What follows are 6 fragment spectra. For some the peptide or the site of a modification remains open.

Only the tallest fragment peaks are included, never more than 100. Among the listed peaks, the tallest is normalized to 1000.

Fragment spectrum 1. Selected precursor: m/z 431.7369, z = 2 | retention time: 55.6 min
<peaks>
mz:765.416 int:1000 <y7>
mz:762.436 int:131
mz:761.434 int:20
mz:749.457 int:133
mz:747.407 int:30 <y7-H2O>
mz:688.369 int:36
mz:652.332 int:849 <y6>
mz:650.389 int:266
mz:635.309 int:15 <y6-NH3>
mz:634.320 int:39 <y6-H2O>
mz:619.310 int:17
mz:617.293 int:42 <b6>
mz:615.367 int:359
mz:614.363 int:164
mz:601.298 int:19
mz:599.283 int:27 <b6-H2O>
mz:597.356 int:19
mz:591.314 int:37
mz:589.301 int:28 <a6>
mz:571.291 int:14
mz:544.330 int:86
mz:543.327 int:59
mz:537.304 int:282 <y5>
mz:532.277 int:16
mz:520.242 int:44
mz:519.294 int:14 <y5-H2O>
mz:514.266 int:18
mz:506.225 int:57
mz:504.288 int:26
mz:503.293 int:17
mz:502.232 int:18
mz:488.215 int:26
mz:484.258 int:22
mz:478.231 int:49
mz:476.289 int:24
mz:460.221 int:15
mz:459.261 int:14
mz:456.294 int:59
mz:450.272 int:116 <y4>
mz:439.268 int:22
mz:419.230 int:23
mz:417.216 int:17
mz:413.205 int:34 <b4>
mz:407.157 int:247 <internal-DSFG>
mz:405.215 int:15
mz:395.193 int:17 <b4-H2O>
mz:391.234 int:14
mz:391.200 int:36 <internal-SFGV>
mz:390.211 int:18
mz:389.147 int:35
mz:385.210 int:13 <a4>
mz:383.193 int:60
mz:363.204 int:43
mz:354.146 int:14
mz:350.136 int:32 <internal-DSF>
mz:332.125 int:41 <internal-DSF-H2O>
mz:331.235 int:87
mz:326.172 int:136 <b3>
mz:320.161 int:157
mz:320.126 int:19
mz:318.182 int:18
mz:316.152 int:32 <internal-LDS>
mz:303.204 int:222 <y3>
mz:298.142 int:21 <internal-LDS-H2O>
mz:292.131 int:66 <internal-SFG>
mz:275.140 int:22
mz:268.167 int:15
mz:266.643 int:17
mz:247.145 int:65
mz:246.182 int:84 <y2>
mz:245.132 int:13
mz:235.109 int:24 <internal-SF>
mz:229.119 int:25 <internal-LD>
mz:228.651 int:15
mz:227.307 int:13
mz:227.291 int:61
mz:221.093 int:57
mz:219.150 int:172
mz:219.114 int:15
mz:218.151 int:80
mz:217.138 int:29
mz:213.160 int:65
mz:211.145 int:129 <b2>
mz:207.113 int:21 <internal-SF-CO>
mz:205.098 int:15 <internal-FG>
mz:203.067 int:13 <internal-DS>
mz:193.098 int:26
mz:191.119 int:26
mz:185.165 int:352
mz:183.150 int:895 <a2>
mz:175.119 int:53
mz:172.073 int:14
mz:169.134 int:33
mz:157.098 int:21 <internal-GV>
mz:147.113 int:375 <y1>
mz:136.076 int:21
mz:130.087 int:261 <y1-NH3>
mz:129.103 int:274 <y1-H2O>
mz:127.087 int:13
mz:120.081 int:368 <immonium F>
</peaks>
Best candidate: PLDSFGVK - high, 99%
PTMs: none | Precursor neutral mass: 861.459 Da | Stretches of unproven order: none

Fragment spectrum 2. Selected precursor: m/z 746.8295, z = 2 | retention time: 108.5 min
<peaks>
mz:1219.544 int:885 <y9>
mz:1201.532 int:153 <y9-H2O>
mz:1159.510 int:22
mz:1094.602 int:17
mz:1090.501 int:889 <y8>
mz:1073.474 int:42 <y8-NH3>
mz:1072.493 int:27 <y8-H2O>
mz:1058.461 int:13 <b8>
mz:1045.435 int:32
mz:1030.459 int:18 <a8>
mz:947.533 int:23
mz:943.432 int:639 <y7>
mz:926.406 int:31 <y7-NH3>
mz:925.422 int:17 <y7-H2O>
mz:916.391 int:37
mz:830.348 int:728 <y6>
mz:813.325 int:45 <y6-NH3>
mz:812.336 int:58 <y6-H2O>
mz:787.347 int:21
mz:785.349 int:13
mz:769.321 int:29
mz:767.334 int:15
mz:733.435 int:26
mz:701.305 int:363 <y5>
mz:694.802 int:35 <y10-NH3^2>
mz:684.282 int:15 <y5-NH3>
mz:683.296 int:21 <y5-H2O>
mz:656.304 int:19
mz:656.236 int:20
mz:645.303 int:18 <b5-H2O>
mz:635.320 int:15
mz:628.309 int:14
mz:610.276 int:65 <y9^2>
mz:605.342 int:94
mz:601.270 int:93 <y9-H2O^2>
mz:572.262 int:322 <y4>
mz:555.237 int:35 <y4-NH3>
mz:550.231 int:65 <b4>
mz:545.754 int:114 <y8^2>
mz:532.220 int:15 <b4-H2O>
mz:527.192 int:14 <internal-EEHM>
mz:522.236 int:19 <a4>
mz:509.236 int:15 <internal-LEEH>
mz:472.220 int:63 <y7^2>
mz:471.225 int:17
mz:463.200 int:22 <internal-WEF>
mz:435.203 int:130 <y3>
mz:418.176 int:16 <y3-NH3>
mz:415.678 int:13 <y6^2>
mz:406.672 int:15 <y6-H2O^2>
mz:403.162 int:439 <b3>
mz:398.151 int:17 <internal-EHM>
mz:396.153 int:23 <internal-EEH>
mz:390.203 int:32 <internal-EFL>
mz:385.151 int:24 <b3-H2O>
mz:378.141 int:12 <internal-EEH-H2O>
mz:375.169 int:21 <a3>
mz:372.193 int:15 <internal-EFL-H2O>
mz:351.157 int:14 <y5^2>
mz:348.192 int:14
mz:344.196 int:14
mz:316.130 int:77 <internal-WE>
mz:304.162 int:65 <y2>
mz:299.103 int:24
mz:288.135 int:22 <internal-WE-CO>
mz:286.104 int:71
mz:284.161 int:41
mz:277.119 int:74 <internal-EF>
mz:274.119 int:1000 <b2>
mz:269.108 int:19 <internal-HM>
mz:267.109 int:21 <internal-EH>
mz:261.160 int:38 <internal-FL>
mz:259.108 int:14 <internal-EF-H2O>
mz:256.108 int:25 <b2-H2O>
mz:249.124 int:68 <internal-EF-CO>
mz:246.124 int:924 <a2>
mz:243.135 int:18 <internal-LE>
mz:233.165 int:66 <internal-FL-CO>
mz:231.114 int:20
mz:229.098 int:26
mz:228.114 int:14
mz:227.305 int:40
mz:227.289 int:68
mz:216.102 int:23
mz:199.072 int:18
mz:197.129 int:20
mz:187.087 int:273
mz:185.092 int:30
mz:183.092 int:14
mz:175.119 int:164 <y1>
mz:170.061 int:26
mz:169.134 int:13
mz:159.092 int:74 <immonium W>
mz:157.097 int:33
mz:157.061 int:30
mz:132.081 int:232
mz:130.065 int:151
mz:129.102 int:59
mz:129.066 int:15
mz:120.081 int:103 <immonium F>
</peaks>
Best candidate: SWEFLEEHMER - high, 99%
PTMs: none | From protein: Acetyl-CoA carboxylase 1 (ACC1, Q38970) | Precursor neutral mass: 1491.644 Da | Peptide ends: one end was not made by the enzyme | Stretches of unproven order: S1-W2

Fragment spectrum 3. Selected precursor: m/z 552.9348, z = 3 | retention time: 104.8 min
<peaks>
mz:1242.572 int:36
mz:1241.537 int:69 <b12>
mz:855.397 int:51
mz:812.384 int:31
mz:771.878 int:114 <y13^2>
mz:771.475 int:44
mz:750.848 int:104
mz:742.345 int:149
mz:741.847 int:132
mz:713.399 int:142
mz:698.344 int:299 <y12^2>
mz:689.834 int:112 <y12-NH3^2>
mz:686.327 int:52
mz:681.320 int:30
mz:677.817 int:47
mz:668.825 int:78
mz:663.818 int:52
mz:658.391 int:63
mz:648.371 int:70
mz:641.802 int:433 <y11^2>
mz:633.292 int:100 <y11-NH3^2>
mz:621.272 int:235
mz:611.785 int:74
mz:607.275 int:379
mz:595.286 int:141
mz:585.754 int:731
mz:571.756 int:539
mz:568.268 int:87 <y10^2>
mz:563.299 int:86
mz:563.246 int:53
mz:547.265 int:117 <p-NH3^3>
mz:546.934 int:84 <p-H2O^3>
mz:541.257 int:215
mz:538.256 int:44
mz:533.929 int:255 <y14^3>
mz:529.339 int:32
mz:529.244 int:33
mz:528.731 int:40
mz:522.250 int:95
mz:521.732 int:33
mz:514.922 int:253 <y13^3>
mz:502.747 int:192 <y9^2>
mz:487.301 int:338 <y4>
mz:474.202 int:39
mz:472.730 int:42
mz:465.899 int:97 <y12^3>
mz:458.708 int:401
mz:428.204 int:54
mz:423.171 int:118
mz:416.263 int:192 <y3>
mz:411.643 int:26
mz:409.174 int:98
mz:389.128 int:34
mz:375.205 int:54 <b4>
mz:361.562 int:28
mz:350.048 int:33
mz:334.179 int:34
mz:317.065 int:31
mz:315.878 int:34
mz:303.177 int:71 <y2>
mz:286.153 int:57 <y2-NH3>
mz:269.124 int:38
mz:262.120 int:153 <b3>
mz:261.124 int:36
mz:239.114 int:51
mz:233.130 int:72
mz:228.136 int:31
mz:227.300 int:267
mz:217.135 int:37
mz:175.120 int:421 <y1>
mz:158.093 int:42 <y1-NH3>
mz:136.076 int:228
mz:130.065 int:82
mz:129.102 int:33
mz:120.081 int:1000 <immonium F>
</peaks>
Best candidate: GGFLFMPGVPEAIQR plus a calcium ion in place of two protons (+37.947 Da), site not determined - fairly high, 90%
From protein: Oil body-associated protein 1A (OBAP1A, Q9ZVY7) | Precursor neutral mass: 1655.783 Da

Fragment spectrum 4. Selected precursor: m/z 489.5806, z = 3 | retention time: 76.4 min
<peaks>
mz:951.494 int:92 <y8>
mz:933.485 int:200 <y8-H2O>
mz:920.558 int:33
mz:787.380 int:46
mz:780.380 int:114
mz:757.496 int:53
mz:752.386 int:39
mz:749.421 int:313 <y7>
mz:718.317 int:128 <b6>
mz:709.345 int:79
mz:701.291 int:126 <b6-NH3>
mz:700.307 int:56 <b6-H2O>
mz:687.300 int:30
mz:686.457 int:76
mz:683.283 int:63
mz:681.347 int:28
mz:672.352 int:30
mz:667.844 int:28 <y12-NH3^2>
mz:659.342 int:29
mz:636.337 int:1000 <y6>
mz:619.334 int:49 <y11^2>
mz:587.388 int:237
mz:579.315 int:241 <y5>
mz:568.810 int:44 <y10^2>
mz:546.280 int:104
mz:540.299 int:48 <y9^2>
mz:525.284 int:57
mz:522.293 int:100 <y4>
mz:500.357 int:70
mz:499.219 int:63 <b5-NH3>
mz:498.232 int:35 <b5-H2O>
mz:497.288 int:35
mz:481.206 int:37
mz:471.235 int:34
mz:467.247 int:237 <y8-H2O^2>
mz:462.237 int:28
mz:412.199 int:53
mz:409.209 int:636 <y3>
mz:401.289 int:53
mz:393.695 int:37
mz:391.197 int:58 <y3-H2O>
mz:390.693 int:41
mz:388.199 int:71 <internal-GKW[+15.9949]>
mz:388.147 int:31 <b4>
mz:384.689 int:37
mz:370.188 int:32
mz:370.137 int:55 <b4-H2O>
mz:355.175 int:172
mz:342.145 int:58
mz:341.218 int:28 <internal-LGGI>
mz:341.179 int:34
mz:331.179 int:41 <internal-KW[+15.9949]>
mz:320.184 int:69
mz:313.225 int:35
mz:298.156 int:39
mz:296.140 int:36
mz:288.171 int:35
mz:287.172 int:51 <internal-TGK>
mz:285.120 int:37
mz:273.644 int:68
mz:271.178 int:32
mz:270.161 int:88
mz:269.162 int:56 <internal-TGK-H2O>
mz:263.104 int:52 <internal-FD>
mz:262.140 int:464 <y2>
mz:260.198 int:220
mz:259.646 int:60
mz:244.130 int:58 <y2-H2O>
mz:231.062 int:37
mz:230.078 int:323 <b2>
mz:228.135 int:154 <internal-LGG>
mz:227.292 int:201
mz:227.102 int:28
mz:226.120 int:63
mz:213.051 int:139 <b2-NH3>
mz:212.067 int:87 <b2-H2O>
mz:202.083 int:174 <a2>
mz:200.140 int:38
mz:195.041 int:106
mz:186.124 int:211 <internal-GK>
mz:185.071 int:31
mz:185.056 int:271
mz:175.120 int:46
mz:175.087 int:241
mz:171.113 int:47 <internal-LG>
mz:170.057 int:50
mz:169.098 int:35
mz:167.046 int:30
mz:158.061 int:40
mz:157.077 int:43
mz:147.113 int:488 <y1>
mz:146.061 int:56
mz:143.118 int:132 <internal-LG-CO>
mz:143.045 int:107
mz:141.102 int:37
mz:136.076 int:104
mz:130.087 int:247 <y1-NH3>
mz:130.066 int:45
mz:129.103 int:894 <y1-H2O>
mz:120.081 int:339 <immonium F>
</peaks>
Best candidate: DNTGKW[+15.9949]LGGIFDK - fairly high, 90%
PTMs: oxidation on W6 | Precursor neutral mass: 1465.720 Da | Stretches of unproven order: D1-N2

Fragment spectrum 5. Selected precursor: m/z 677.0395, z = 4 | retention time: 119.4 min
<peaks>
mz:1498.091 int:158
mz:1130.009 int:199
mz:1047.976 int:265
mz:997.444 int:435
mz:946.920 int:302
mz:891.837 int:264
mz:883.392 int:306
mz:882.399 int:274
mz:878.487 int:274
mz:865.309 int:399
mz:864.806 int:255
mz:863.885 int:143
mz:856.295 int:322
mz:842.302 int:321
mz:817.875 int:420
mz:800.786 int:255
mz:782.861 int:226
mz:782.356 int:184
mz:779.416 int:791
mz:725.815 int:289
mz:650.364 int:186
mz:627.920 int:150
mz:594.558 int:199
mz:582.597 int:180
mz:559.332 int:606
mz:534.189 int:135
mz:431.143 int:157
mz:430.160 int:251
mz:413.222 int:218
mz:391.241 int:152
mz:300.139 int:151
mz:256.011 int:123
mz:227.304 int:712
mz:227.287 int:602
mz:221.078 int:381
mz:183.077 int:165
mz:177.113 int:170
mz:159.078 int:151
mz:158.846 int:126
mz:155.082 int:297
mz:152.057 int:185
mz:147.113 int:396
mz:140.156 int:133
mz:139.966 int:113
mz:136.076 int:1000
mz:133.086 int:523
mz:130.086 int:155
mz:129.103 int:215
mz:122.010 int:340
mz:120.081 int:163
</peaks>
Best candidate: unknown
Precursor neutral mass: 2704.129 Da

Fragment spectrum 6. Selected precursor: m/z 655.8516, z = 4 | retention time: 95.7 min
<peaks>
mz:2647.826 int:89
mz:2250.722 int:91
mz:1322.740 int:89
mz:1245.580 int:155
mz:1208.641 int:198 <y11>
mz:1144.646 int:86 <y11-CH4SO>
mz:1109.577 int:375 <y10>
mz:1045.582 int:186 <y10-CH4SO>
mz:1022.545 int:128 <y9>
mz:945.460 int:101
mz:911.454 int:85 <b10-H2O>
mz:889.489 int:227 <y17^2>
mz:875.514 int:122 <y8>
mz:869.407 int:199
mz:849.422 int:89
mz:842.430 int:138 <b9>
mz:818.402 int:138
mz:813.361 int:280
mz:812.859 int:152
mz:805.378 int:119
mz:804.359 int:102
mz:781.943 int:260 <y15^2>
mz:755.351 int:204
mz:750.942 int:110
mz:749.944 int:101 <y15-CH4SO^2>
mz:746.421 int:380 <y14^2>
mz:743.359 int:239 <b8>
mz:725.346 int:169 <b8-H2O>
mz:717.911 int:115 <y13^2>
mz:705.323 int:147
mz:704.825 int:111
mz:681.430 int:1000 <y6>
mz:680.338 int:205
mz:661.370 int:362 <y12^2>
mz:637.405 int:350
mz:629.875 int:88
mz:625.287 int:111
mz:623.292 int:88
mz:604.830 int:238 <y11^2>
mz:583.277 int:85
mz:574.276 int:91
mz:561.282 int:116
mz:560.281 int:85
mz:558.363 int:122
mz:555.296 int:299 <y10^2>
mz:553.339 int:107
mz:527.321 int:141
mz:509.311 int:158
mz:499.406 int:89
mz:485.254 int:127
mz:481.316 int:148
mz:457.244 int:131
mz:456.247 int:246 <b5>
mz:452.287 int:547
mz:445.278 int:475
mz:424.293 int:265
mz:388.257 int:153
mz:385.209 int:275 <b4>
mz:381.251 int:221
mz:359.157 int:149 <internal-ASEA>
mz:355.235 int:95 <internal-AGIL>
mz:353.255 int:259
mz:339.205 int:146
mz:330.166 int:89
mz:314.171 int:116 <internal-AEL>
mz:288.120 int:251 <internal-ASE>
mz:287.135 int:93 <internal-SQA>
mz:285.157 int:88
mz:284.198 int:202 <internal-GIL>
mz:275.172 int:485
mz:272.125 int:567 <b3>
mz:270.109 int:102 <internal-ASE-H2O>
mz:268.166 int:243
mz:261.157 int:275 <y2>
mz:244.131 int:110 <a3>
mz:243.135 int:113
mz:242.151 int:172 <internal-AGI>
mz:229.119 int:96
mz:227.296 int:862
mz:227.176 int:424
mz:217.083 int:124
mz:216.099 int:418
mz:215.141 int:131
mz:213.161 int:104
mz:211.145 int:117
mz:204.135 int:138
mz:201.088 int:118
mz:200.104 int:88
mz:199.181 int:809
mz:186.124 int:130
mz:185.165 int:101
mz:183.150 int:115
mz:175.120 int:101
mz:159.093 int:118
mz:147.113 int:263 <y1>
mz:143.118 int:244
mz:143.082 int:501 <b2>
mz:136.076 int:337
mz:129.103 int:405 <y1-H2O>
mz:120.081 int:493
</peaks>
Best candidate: AAELASEAVSQAGILVSM[+15.9949]GHPPLLNK at M+1 - high, 98%
PTMs: oxidation on M18 | Precursor neutral mass: 2619.377 Da (M+1 peak) | Stretches of unproven order: S6-A8, S10-Q11, G19-H20, P21-L24

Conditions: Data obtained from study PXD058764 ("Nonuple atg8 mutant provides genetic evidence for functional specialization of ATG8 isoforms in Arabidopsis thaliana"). Organism: Arabidopsis thaliana. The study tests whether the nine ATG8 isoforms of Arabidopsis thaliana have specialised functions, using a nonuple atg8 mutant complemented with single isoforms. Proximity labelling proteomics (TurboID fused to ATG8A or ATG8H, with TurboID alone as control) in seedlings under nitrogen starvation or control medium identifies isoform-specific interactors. Sample details: strain: Col-0; material: seedlings, 7-day-old; extract: streptavidin pull-down of biotinylated proteins, on-bead trypsin digest. Proteins were digested with trypsin. Run on Orbitrap Exploris 480, fragmented with HCD.